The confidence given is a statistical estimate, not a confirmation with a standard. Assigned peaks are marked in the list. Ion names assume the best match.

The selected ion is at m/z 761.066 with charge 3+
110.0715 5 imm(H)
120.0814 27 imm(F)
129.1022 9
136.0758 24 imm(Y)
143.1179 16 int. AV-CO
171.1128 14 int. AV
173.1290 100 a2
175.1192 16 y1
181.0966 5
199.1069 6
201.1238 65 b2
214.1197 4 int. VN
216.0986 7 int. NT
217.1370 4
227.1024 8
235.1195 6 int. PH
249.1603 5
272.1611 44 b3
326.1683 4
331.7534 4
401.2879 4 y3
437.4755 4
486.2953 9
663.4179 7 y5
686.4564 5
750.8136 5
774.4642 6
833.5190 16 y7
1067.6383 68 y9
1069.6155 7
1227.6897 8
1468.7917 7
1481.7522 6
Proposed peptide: SIAVNTYGM[+15.9949]NFPHGLYVLIR
Match probability: 0.45
Next best: SIAVNTYGM[+15.9949]NFPHGLYVLLR, probability 0.45

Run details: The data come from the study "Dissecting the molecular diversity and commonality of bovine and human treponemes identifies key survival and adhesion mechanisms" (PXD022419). Sample details: organism: Treponema pedis; material: cell pellet. Enzymatic digestion was performed using trypsin. Acquired on Q Exactive.